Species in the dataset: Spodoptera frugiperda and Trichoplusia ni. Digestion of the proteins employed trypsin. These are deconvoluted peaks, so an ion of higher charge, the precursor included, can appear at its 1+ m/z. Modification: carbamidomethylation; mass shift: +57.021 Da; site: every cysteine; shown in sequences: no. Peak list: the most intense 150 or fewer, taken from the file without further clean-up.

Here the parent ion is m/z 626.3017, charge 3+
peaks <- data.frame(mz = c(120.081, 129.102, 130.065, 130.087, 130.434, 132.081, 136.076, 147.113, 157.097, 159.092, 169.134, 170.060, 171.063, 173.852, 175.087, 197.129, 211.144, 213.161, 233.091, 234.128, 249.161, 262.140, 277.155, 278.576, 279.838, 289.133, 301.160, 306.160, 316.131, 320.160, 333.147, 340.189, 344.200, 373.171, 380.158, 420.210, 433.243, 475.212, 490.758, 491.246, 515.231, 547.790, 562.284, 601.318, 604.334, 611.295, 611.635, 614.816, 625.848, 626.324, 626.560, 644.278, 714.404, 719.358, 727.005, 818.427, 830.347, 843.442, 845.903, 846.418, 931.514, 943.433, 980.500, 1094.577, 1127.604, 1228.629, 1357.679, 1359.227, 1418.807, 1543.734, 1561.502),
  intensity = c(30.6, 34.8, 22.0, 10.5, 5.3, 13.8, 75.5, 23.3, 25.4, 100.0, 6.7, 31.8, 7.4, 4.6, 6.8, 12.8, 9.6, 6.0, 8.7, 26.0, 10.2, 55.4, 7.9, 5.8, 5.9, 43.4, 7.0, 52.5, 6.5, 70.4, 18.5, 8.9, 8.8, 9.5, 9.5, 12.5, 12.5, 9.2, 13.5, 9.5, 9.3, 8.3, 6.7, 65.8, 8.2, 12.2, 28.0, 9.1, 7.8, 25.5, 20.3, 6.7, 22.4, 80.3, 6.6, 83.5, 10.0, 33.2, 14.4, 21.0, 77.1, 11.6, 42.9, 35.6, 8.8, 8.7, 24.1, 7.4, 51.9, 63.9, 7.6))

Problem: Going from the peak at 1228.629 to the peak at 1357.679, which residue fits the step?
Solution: Between the peaks lies a gap of 129.050, matching glutamate (E), for which the residue mass is 129.043.

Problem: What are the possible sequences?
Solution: WFWETFHELPLEDK
Certainty: 0.99

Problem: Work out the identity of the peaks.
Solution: 159.09 Imm-W, 601.32 y5, 1543.73 y12, 262.14 y2, 306.16 a2, 980.50 y8, 129.10 y1-H2O, 843.44 y7, 120.08 Imm-F, 1357.68 y11, 147.11 y1, 714.40 y6, 845.90 y13++, 490.76 y8++, 130.09 y1-NH3, 373.17 y3-H2O, 614.82 y10++, 340.19 internal ELP, 1228.63 y10, 301.16 y5++

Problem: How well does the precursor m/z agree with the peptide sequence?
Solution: We calculate m/z 626.3017, so the error is 0.0 ppm.